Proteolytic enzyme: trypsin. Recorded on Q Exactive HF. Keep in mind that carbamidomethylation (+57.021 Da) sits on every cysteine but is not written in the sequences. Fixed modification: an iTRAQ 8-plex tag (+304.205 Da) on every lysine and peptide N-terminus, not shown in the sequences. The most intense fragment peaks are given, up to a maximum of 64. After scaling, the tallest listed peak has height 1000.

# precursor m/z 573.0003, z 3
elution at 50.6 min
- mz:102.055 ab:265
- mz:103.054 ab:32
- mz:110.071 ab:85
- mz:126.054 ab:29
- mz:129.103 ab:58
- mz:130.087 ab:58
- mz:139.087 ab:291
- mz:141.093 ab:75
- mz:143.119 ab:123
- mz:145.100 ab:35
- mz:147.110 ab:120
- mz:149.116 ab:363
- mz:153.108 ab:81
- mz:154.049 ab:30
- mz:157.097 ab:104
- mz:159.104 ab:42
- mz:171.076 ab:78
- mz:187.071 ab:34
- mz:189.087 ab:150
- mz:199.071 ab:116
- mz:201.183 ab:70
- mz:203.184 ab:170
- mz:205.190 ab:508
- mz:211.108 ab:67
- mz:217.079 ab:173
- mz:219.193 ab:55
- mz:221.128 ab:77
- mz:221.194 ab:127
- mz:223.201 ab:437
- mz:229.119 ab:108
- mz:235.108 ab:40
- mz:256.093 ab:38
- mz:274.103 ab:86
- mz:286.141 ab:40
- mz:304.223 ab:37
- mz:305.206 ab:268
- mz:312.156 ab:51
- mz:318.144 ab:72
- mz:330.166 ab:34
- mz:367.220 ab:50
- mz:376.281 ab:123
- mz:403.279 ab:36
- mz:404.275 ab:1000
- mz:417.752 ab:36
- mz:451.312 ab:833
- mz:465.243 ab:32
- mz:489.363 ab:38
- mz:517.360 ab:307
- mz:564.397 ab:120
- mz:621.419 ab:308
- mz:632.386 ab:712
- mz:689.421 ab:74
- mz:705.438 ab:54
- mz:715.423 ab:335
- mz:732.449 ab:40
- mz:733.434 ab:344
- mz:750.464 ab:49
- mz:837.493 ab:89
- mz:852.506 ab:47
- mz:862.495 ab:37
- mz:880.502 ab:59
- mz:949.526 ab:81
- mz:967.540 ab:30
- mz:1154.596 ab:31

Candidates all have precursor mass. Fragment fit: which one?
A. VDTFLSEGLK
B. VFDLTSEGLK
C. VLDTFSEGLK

Answer: C
Number of matched b and y ions: 8 for A, 8 for B and 11 for C.

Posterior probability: 0.99
What each peak is: 102.055 (immonium E), 187.071 (int EG), 189.087 (int DT-CO), 199.071 (int DT-H2O), 217.079 (int DT), 229.119 (int LD), 256.093 (int SEG-H2O), 274.103 (int SEG), 330.166 (int LDT), 367.220 (y4-NH3^2), 376.281 (a1), 404.275 (b1), 451.312 (y1), 489.363 (a2), 517.360 (b2), 564.397 (y2), 621.419 (y3), 632.386 (b3), 705.438 (a4), 715.423 (b4-H2O), 732.449 (y4-H2O), 733.434 (b4), 750.464 (y4), 837.493 (y5), 852.506 (a5), 862.495 (b5-H2O), 880.502 (b5), 949.526 (b6-H2O), 967.540 (b6)